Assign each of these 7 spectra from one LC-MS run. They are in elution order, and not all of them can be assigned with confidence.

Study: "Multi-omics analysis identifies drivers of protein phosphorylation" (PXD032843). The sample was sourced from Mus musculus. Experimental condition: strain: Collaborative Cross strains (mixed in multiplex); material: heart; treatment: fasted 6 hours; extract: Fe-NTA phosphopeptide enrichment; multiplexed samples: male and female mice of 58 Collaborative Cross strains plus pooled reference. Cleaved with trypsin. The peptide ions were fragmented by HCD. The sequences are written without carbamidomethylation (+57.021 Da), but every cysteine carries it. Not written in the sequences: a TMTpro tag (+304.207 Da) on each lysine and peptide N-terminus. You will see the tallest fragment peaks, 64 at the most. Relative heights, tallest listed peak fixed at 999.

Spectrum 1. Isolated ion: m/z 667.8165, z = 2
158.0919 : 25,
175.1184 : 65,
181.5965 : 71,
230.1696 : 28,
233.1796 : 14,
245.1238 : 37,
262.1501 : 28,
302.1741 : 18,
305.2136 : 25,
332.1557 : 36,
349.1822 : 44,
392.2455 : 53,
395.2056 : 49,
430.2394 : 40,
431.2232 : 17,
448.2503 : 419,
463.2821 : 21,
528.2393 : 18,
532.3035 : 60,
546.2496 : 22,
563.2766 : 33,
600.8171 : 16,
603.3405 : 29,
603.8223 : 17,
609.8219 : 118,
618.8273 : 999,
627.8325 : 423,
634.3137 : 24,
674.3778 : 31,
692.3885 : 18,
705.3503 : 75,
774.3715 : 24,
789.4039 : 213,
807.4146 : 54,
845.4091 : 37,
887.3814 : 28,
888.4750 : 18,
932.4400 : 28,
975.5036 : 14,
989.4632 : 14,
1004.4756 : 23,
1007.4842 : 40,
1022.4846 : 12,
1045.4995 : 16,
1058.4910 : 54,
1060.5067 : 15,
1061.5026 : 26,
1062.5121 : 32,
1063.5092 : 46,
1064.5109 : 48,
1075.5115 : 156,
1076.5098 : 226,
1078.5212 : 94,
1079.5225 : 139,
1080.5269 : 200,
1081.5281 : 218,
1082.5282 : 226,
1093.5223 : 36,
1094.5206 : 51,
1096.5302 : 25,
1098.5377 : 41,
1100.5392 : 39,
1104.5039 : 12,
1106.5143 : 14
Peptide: SAS[+79.9663]AADVSSR [secure, 99%]
Intensity explained: 47%; Cleavages seen: 9 of 9; Residues the ladder does not order: none
Annotation:
158.0919 : 25 (y1-NH3),
175.1184 : 65 (y1),
181.5965 : 71 (?),
230.1696 : 28 (?),
233.1796 : 14 (?),
245.1238 : 37 (y2-NH3),
262.1501 : 28 (y2),
302.1741 : 18 (?),
305.2136 : 25 (intact tag),
332.1557 : 36 (y3-NH3),
349.1822 : 44 (y3),
392.2455 : 53 (b1),
395.2056 : 49 (?),
430.2394 : 40 (y4-H2O),
431.2232 : 17 (y4-NH3),
448.2503 : 419 (y4),
463.2821 : 21 (b2),
528.2393 : 18 (?),
532.3035 : 60 (b3-H3PO4),
546.2496 : 22 (y5-NH3),
563.2766 : 33 (y5),
600.8171 : 16 (?),
603.3405 : 29 (b4-H3PO4),
603.8223 : 17 (?),
609.8219 : 118 (?),
618.8273 : 999 (precursor-H3PO4(2+)),
627.8325 : 423 (?),
634.3137 : 24 (y6),
674.3778 : 31 (b5-H3PO4),
692.3885 : 18 (?),
705.3503 : 75 (y7),
774.3715 : 24 (y8-H3PO4),
789.4039 : 213 (b6-H3PO4),
807.4146 : 54 (?),
845.4091 : 37 (y9-H3PO4),
887.3814 : 28 (b6),
888.4750 : 18 (b7-H3PO4),
932.4400 : 28 (?),
975.5036 : 14 (b8-H3PO4),
989.4632 : 14 (?),
1004.4756 : 23 (?),
1007.4842 : 40 (?),
1022.4846 : 12 (?),
1045.4995 : 16 (?),
1058.4910 : 54 (?),
1060.5067 : 15 (?),
1061.5026 : 26 (?),
1062.5121 : 32 (?),
1063.5092 : 46 (?),
1064.5109 : 48 (?),
1075.5115 : 156 (?),
1076.5098 : 226 (?),
1078.5212 : 94 (?),
1079.5225 : 139 (?),
1080.5269 : 200 (?),
1081.5281 : 218 (?),
1082.5282 : 226 (?),
1093.5223 : 36 (?),
1094.5206 : 51 (?),
1096.5302 : 25 (?),
1098.5377 : 41 (?),
1100.5392 : 39 (?),
1104.5039 : 12 (?),
1106.5143 : 14 (?)

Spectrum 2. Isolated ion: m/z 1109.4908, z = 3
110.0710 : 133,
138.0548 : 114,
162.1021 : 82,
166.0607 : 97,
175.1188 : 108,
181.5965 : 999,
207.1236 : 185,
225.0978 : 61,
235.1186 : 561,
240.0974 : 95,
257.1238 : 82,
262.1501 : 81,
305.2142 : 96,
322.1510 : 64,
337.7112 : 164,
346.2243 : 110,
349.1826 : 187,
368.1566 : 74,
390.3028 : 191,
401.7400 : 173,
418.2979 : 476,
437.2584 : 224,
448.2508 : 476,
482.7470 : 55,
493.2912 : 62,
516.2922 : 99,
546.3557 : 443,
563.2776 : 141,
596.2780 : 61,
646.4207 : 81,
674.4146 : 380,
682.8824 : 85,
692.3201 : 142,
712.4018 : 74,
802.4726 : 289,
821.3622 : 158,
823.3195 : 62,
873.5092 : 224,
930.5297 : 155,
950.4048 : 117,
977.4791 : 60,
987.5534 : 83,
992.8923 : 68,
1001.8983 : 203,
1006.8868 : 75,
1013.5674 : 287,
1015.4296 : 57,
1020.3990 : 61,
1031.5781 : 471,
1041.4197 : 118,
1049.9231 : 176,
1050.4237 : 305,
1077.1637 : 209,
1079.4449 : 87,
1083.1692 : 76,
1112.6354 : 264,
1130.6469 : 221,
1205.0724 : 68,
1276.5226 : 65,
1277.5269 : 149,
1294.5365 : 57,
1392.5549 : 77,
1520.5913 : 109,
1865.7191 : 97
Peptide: IQQQAGTVPHS[+79.9663]QEEDSQEEEEDVSSR [favoured, 75%]; alternatively IQQQAGTVPHSQEEDS[+79.9663]QEEEEDVSSR [outside chance, 25%]
Localization is not certain.
Annotation, taking the likeliest candidate:
110.0710 : 133 (H immonium),
138.0548 : 114 (?),
162.1021 : 82 (?),
166.0607 : 97 (?),
175.1188 : 108 (y1),
181.5965 : 999 (?),
207.1236 : 185 (int PH-CO),
225.0978 : 61 (?),
235.1186 : 561 (int PH),
240.0974 : 95 (?),
257.1238 : 82 (int QQ),
262.1501 : 81 (y2),
305.2142 : 96 (intact tag),
322.1510 : 64 (?),
337.7112 : 164 (?),
346.2243 : 110 (?),
349.1826 : 187 (y3),
368.1566 : 74 (?),
390.3028 : 191 (a1),
401.7400 : 173 (?),
418.2979 : 476 (b1),
437.2584 : 224 (?),
448.2508 : 476 (y4),
482.7470 : 55 (?),
493.2912 : 62 (?),
516.2922 : 99 (?),
546.3557 : 443 (b2),
563.2776 : 141 (y5),
596.2780 : 61 (?),
646.4207 : 81 (a3),
674.4146 : 380 (b3),
682.8824 : 85 (b10(2+)),
692.3201 : 142 (y6),
712.4018 : 74 (?),
802.4726 : 289 (b4),
821.3622 : 158 (y7),
823.3195 : 62 (?),
873.5092 : 224 (b5),
930.5297 : 155 (b6),
950.4048 : 117 (y8),
977.4791 : 60 (?),
987.5534 : 83 (?),
992.8923 : 68 (?),
1001.8983 : 203 (?),
1006.8868 : 75 (?),
1013.5674 : 287 (b7-H2O),
1015.4296 : 57 (?),
1020.3990 : 61 (?),
1031.5781 : 471 (b7),
1041.4197 : 118 (?),
1049.9231 : 176 (y18-H3PO4(2+)),
1050.4237 : 305 (y18-H3PO4(2+) iso1),
1077.1637 : 209 (?),
1079.4449 : 87 (y9),
1083.1692 : 76 (?),
1112.6354 : 264 (b8-H2O),
1130.6469 : 221 (b8),
1205.0724 : 68 (?),
1276.5226 : 65 (y11-H2O),
1277.5269 : 149 (?),
1294.5365 : 57 (y11),
1392.5549 : 77 (?),
1520.5913 : 109 (y13-H2O),
1865.7191 : 97 (?)

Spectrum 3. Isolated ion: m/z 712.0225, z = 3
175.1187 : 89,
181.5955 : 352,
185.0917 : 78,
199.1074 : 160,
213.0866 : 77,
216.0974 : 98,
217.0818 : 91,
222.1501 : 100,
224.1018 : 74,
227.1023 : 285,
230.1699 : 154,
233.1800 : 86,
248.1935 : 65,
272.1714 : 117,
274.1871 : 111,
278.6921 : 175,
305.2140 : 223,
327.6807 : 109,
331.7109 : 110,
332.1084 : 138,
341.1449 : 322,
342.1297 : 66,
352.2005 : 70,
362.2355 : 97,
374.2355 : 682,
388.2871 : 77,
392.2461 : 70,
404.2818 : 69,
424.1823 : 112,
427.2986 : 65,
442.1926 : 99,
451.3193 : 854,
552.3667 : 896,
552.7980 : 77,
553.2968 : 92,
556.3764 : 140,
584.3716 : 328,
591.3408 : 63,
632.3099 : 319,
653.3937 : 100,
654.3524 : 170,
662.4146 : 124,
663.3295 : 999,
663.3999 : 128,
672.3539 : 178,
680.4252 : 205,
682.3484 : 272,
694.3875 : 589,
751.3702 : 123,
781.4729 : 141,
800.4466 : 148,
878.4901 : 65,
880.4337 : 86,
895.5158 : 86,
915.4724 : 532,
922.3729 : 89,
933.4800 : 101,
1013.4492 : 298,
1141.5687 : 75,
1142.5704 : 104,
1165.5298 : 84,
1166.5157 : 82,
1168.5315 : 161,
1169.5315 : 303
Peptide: S[+79.9663]PISEDPENTQTK [secure, 99%]
Intensity explained: 46%; Cleavages seen: 7 of 12; Residues the ladder does not order: S1-I3, S4-D6, P7-E8
Annotation:
175.1187 : 89 (?),
181.5955 : 352 (?),
185.0917 : 78 (?),
199.1074 : 160 (?),
213.0866 : 77 (?),
216.0974 : 98 (?),
217.0818 : 91 (?),
222.1501 : 100 (?),
224.1018 : 74 (?),
227.1023 : 285 (?),
230.1699 : 154 (?),
233.1800 : 86 (?),
248.1935 : 65 (?),
272.1714 : 117 (?),
274.1871 : 111 (?),
278.6921 : 175 (?),
305.2140 : 223 (intact tag),
327.6807 : 109 (?),
331.7109 : 110 (y3-H2O(2+)),
332.1084 : 138 (int SED),
341.1449 : 322 (int PEN),
342.1297 : 66 (int EDP),
352.2005 : 70 (?),
362.2355 : 97 (?),
374.2355 : 682 (?),
388.2871 : 77 (?),
392.2461 : 70 (?),
404.2818 : 69 (?),
424.1823 : 112 (?),
427.2986 : 65 (?),
442.1926 : 99 (int PENT),
451.3193 : 854 (y1),
552.3667 : 896 (y2),
552.7980 : 77 (y7-NH3(2+)),
553.2968 : 92 (y7-NH3(2+) iso1),
556.3764 : 140 (?),
584.3716 : 328 (b3-H3PO4),
591.3408 : 63 (?),
632.3099 : 319 (?),
653.3937 : 100 (?),
654.3524 : 170 (a3),
662.4146 : 124 (y3-H2O),
663.3295 : 999 (?),
663.3999 : 128 (y3-NH3),
672.3539 : 178 (?),
680.4252 : 205 (y3),
682.3484 : 272 (b3),
694.3875 : 589 (?),
751.3702 : 123 (b4-H2O),
781.4729 : 141 (y4),
800.4466 : 148 (b5-H3PO4),
878.4901 : 65 (y5-NH3),
880.4337 : 86 (?),
895.5158 : 86 (y5),
915.4724 : 532 (b6-H3PO4),
922.3729 : 89 (?),
933.4800 : 101 (?),
1013.4492 : 298 (b6),
1141.5687 : 75 (b8-H3PO4),
1142.5704 : 104 (b8-H3PO4 iso1),
1165.5298 : 84 (?),
1166.5157 : 82 (?),
1168.5315 : 161 (?),
1169.5315 : 303 (?)

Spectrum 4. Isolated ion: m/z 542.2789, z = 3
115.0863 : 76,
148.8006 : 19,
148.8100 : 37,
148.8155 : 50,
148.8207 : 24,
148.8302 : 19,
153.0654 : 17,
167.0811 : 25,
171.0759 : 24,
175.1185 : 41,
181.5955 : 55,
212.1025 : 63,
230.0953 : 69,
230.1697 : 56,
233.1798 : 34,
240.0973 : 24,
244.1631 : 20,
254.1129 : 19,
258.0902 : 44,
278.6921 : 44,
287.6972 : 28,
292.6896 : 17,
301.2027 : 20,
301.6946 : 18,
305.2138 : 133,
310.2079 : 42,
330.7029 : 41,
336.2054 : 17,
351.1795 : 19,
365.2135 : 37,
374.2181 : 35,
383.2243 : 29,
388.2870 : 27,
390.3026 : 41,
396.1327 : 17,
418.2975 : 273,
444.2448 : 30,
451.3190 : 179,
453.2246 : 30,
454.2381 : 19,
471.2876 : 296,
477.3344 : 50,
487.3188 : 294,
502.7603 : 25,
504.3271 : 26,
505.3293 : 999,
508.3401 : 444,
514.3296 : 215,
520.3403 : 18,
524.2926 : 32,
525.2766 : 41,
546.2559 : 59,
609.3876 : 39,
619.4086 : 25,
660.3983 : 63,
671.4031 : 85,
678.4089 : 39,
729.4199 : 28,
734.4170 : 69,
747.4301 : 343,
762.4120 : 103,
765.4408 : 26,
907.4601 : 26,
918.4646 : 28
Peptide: LSPCSS[+79.9663]TGK [favoured, 65%]; alternatively LSPCS[+79.9663]STGK [outside chance, 35%]
Localization is not certain.
Annotation, taking the likeliest candidate:
115.0863 : 76 (?),
148.8006 : 19 (?),
148.8100 : 37 (?),
148.8155 : 50 (?),
148.8207 : 24 (?),
148.8302 : 19 (?),
153.0654 : 17 (?),
167.0811 : 25 (?),
171.0759 : 24 (?),
175.1185 : 41 (?),
181.5955 : 55 (?),
212.1025 : 63 (?),
230.0953 : 69 (int PC-CO),
230.1697 : 56 (?),
233.1798 : 34 (?),
240.0973 : 24 (?),
244.1631 : 20 (?),
254.1129 : 19 (?),
258.0902 : 44 (int PC),
278.6921 : 44 (?),
287.6972 : 28 (?),
292.6896 : 17 (?),
301.2027 : 20 (?),
301.6946 : 18 (?),
305.2138 : 133 (intact tag),
310.2079 : 42 (?),
330.7029 : 41 (?),
336.2054 : 17 (?),
351.1795 : 19 (?),
365.2135 : 37 (?),
374.2181 : 35 (?),
383.2243 : 29 (y5-H3PO4(2+)),
388.2870 : 27 (?),
390.3026 : 41 (a1),
396.1327 : 17 (?),
418.2975 : 273 (b1),
444.2448 : 30 (?),
451.3190 : 179 (y1),
453.2246 : 30 (?),
454.2381 : 19 (?),
471.2876 : 296 (?),
477.3344 : 50 (a2),
487.3188 : 294 (b2-H2O),
502.7603 : 25 (?),
504.3271 : 26 (?),
505.3293 : 999 (b2),
508.3401 : 444 (y2),
514.3296 : 215 (?),
520.3403 : 18 (?),
524.2926 : 32 (?),
525.2766 : 41 (?),
546.2559 : 59 (?),
609.3876 : 39 (y3),
619.4086 : 25 (?),
660.3983 : 63 (?),
671.4031 : 85 (?),
678.4089 : 39 (y4-H3PO4),
729.4199 : 28 (?),
734.4170 : 69 (a4),
747.4301 : 343 (?),
762.4120 : 103 (b4),
765.4408 : 26 (y5-H3PO4),
907.4601 : 26 (?),
918.4646 : 28 (b6-H3PO4)

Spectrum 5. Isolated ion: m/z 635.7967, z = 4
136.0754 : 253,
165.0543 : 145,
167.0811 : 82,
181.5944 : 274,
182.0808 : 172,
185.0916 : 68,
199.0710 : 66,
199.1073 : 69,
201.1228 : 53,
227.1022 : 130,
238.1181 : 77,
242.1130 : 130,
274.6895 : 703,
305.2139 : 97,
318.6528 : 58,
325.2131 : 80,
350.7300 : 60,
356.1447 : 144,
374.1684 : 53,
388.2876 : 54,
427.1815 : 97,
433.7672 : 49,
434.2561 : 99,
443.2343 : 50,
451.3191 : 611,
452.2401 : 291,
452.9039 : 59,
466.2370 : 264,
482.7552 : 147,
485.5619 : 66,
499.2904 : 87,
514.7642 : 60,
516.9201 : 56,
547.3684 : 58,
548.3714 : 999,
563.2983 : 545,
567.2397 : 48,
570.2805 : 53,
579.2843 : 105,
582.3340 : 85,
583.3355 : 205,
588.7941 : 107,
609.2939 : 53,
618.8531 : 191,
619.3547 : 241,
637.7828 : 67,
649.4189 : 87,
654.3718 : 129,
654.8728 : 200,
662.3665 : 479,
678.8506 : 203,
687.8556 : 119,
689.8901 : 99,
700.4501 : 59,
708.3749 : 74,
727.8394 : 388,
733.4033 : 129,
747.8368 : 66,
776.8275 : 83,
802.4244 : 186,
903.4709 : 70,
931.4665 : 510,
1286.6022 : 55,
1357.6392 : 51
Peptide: EEVAS[+79.9663]EPEEAAS[+79.9663]PTTPK [probable, 95%]; alternatively EEVAS[+79.9663]EPEEAASPT[+79.9663]TPK [outside chance, 5%]
Localization is not certain.
Intensity explained: 49%; Cleavages seen: 7 of 16; Residues the ladder does not order: S5-T14
Annotation, taking the likeliest candidate:
136.0754 : 253 (?),
165.0543 : 145 (?),
167.0811 : 82 (?),
181.5944 : 274 (?),
182.0808 : 172 (?),
185.0916 : 68 (?),
199.0710 : 66 (?),
199.1073 : 69 (int PT),
201.1228 : 53 (?),
227.1022 : 130 (int EP),
238.1181 : 77 (?),
242.1130 : 130 (?),
274.6895 : 703 (y2(2+)),
305.2139 : 97 (intact tag),
318.6528 : 58 (?),
325.2131 : 80 (y3(2+)),
350.7300 : 60 (?),
356.1447 : 144 (int EPE),
374.1684 : 53 (?),
388.2876 : 54 (?),
427.1815 : 97 (int PEEA),
433.7672 : 49 (?),
434.2561 : 99 (b1),
443.2343 : 50 (?),
451.3191 : 611 (y1),
452.2401 : 291 (?),
452.9039 : 59 (?),
466.2370 : 264 (?),
482.7552 : 147 (?),
485.5619 : 66 (?),
499.2904 : 87 (?),
514.7642 : 60 (?),
516.9201 : 56 (?),
547.3684 : 58 (?),
548.3714 : 999 (y2),
563.2983 : 545 (b2),
567.2397 : 48 (?),
570.2805 : 53 (y8-NH3(2+)),
579.2843 : 105 (?),
582.3340 : 85 (?),
583.3355 : 205 (?),
588.7941 : 107 (?),
609.2939 : 53 (?),
618.8531 : 191 (?),
619.3547 : 241 (?),
637.7828 : 67 (?),
649.4189 : 87 (y3),
654.3718 : 129 (?),
654.8728 : 200 (?),
662.3665 : 479 (b3),
678.8506 : 203 (?),
687.8556 : 119 (?),
689.8901 : 99 (?),
700.4501 : 59 (?),
708.3749 : 74 (?),
727.8394 : 388 (?),
733.4033 : 129 (b4),
747.8368 : 66 (?),
776.8275 : 83 (?),
802.4244 : 186 (b5-H3PO4),
903.4709 : 70 (?),
931.4665 : 510 (b6-H3PO4),
1286.6022 : 55 (b9-H3PO4),
1357.6392 : 51 (b10-H3PO4)

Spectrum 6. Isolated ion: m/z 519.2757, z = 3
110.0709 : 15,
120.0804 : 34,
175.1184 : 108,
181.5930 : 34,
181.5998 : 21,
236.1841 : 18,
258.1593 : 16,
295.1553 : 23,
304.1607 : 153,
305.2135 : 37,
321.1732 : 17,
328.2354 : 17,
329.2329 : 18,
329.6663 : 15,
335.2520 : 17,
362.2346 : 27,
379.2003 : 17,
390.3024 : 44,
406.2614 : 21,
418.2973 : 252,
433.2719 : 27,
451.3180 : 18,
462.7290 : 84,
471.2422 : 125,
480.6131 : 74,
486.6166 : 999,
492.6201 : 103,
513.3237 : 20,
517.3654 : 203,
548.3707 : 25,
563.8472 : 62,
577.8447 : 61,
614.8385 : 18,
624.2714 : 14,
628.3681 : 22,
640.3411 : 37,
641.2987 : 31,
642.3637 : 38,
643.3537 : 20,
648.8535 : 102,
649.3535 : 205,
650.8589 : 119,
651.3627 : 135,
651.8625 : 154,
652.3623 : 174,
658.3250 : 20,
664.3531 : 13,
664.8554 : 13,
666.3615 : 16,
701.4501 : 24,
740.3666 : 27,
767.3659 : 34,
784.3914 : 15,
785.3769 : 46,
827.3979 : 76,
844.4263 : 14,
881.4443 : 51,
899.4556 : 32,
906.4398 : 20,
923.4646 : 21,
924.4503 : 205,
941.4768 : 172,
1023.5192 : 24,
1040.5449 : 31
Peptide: LVPSVS[+79.9663]REER [secure, 99%]
Intensity explained: 51%; Cleavages seen: 6 of 9; Residues the ladder does not order: P3-S4, V5-S6, R7-E8
Annotation:
110.0709 : 15 (?),
120.0804 : 34 (?),
175.1184 : 108 (y1),
181.5930 : 34 (?),
181.5998 : 21 (?),
236.1841 : 18 (?),
258.1593 : 16 (?),
295.1553 : 23 (y4(2+)),
304.1607 : 153 (y2),
305.2135 : 37 (intact tag),
321.1732 : 17 (?),
328.2354 : 17 (?),
329.2329 : 18 (?),
329.6663 : 15 (y5-H3PO4(2+)),
335.2520 : 17 (?),
362.2346 : 27 (?),
379.2003 : 17 (y6-H3PO4(2+)),
390.3024 : 44 (a1),
406.2614 : 21 (?),
418.2973 : 252 (b1),
433.2719 : 27 (?),
451.3180 : 18 (?),
462.7290 : 84 (?),
471.2422 : 125 (y8-H3PO4(2+)),
480.6131 : 74 (?),
486.6166 : 999 (precursor-H3PO4(3+)),
492.6201 : 103 (?),
513.3237 : 20 (b7-H3PO4(2+)),
517.3654 : 203 (b2),
548.3707 : 25 (?),
563.8472 : 62 (?),
577.8447 : 61 (b8-H3PO4(2+)),
614.8385 : 18 (?),
624.2714 : 14 (?),
628.3681 : 22 (?),
640.3411 : 37 (?),
641.2987 : 31 (?),
642.3637 : 38 (b9-H3PO4(2+)),
643.3537 : 20 (?),
648.8535 : 102 (?),
649.3535 : 205 (?),
650.8589 : 119 (?),
651.3627 : 135 (?),
651.8625 : 154 (?),
652.3623 : 174 (?),
658.3250 : 20 (y5-H3PO4),
664.3531 : 13 (?),
664.8554 : 13 (?),
666.3615 : 16 (?),
701.4501 : 24 (b4),
740.3666 : 27 (?),
767.3659 : 34 (?),
784.3914 : 15 (?),
785.3769 : 46 (?),
827.3979 : 76 (?),
844.4263 : 14 (y7-H3PO4),
881.4443 : 51 (?),
899.4556 : 32 (?),
906.4398 : 20 (?),
923.4646 : 21 (?),
924.4503 : 205 (?),
941.4768 : 172 (y8-H3PO4),
1023.5192 : 24 (?),
1040.5449 : 31 (y9-H3PO4)

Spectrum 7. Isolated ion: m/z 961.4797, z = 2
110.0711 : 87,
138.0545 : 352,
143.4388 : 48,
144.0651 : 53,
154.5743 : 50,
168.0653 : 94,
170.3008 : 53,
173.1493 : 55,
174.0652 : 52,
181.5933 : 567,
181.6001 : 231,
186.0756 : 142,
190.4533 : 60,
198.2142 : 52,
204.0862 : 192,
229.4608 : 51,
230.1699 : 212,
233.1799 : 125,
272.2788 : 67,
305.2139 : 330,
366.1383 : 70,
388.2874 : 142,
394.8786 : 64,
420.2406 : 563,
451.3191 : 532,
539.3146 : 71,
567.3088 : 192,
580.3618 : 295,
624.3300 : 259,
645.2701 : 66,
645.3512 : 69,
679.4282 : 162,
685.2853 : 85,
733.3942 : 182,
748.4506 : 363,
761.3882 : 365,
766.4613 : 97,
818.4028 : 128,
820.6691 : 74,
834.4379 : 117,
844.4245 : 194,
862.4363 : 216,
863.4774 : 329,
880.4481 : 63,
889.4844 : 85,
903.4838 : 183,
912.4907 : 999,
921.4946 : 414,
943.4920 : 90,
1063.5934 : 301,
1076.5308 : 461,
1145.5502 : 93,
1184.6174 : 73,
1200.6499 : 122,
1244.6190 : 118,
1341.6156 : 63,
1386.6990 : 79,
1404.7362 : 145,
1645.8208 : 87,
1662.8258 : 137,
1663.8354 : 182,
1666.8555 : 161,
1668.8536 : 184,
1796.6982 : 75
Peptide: DFGHTVDS[+79.9663]VEK [secure, 99%]
Intensity explained: 57%; Cleavages seen: 9 of 10; Residues the ladder does not order: V6-D7
Annotation:
110.0711 : 87 (H immonium),
138.0545 : 352 (?),
143.4388 : 48 (?),
144.0651 : 53 (?),
154.5743 : 50 (?),
168.0653 : 94 (?),
170.3008 : 53 (?),
173.1493 : 55 (?),
174.0652 : 52 (?),
181.5933 : 567 (?),
181.6001 : 231 (?),
186.0756 : 142 (?),
190.4533 : 60 (?),
198.2142 : 52 (?),
204.0862 : 192 (?),
229.4608 : 51 (?),
230.1699 : 212 (?),
233.1799 : 125 (?),
272.2788 : 67 (?),
305.2139 : 330 (intact tag),
366.1383 : 70 (?),
388.2874 : 142 (?),
394.8786 : 64 (?),
420.2406 : 563 (b1),
451.3191 : 532 (y1),
539.3146 : 71 (a2),
567.3088 : 192 (b2),
580.3618 : 295 (y2),
624.3300 : 259 (b3),
645.2701 : 66 (?),
645.3512 : 69 (?),
679.4282 : 162 (y3),
685.2853 : 85 (?),
733.3942 : 182 (a4),
748.4506 : 363 (y4-H3PO4),
761.3882 : 365 (b4),
766.4613 : 97 (?),
818.4028 : 128 (?),
820.6691 : 74 (?),
834.4379 : 117 (a5),
844.4245 : 194 (b5-H2O),
862.4363 : 216 (b5),
863.4774 : 329 (y5-H3PO4),
880.4481 : 63 (?),
889.4844 : 85 (?),
903.4838 : 183 (?),
912.4907 : 999 (precursor-H3PO4(2+)),
921.4946 : 414 (?),
943.4920 : 90 (b6-H2O),
1063.5934 : 301 (y7-H3PO4),
1076.5308 : 461 (b7),
1145.5502 : 93 (b8-H3PO4),
1184.6174 : 73 (?),
1200.6499 : 122 (y8-H3PO4),
1244.6190 : 118 (b9-H3PO4),
1341.6156 : 63 (?),
1386.6990 : 79 (?),
1404.7362 : 145 (y10-H3PO4),
1645.8208 : 87 (?),
1662.8258 : 137 (?),
1663.8354 : 182 (?),
1666.8555 : 161 (?),
1668.8536 : 184 (?),
1796.6982 : 75 (?)